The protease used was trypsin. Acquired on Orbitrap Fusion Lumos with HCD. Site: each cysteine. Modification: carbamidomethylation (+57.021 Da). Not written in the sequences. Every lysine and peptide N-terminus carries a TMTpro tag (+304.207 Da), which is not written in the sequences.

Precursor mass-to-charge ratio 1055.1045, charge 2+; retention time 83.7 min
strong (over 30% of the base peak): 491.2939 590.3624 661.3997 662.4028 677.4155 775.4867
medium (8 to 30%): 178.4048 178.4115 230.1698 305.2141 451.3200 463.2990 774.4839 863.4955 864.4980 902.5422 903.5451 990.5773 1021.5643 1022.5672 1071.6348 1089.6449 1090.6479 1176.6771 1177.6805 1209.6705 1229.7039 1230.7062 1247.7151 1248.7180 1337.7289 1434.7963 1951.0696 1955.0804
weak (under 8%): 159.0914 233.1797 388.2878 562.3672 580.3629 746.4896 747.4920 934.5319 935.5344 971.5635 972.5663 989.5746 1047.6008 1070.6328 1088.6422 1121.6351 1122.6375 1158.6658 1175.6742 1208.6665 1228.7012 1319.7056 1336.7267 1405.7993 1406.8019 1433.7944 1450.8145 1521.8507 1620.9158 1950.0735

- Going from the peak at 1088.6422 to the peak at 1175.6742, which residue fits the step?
  Gap: 87.0320 | Match: serine (S) | Residue mass: 87.0320

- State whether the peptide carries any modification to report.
  Nope.

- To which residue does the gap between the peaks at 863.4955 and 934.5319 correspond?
  Gap: 71.0364 | Match: alanine (A) | Residue mass: 71.0371

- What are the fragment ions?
  immonium W (159.0914); tag ion (305.2141); y1 (451.3200); a1 (463.2990); b1 (491.2939); a2 (562.3672); y2 (580.3629); b2 (590.3624); b3 (661.3997); y3 (677.4155); a4 (746.4896); b4 (774.4839); y4 (863.4955); b5 (902.5422); y5 (934.5319); b6-H2O (971.5635); b6 (989.5746); y6 (1021.5643); b7-H2O (1070.6328); b7 (1088.6422); b8 (1175.6742); b9-H2O (1228.7012)

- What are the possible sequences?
  #1 WVAIQSVSAWPEK, very high